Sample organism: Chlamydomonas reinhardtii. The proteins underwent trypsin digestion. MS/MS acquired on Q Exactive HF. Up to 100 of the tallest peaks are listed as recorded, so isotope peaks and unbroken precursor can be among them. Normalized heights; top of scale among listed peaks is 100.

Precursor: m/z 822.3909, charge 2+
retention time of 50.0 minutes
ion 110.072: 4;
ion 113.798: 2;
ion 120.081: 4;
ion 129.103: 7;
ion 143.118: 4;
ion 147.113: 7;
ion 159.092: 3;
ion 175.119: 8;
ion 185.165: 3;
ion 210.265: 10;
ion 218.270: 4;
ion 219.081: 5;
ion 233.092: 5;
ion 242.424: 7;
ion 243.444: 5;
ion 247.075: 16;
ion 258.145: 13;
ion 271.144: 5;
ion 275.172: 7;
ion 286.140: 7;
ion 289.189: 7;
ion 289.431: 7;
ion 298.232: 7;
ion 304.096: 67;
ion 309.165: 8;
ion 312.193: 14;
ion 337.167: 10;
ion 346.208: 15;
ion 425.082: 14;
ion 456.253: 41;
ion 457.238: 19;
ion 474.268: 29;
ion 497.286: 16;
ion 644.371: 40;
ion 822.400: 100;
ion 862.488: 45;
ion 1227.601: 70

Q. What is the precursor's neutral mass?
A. In daltons, 1642.767, from (m/z − 1.00728) × 2.

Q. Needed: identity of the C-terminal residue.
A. Lysine, written K.

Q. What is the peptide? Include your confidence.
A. MDGLSYDFAAVQAQK
Confidence: 0.99

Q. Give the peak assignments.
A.
mz,ion
120.08,imm. F
129.10,y1-H2O
147.11,y1
219.08,a2
247.08,b2
258.15,y2-NH3
275.17,y2
286.14,internal-DGL
304.10,b3
346.21,y3
456.25,y4-H2O
457.24,y4-NH3
474.27,y4
644.37,y6
1227.60,y11